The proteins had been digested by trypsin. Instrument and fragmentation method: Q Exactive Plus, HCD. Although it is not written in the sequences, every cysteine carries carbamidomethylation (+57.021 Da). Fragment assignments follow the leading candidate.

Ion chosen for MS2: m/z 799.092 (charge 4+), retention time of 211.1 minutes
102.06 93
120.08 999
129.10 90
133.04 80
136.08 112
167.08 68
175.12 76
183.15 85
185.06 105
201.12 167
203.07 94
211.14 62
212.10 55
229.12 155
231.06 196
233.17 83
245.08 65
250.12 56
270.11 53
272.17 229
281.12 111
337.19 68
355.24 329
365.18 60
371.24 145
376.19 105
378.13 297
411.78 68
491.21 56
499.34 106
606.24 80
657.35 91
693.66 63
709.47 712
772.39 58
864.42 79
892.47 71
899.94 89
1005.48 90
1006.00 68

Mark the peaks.
* 175.12 = y1
* 272.17 = y2
* 371.24 = y3
* 499.34 = y4
* 709.47 = y6
* 355.24 = y6 2+
* 411.78 = y7 2+
* 657.35 = y11 2+
* 772.39 = y13 2+
* 231.06 = b2
* 378.13 = b3
* 491.21 = b4
* 606.24 = b5
* 864.42 = y15-H3PO4 2+
* 899.94 = y16-H3PO4 2+
* 1005.48 = y18-H3PO4 2+
* 203.07 = a2
* 183.15 = internal-IP-CO
* 201.12 = internal-LD-CO
* 211.14 = internal-IP
* 212.10 = internal-PN
* 229.12 = internal-LD
* 245.08 = internal-DE
* 376.19 = internal-DFL
* 102.06 = imm(E)
* 120.08 = imm(F)
* 133.04 = imm(C(cam))

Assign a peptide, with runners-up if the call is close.
DDFLDLAES[+79.9663]PNAS[+79.9663]DTECSDEIPLKVPR (highly likely); alternatively DDFLDLAES[+79.9663]PNASDT[+79.9663]ECSDEIPLKVPR (less likely)
The doubt is over which residue is modified.

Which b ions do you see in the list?
b2, b3, b4 and b5.

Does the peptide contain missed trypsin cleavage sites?
1; cleavage was missed after K24.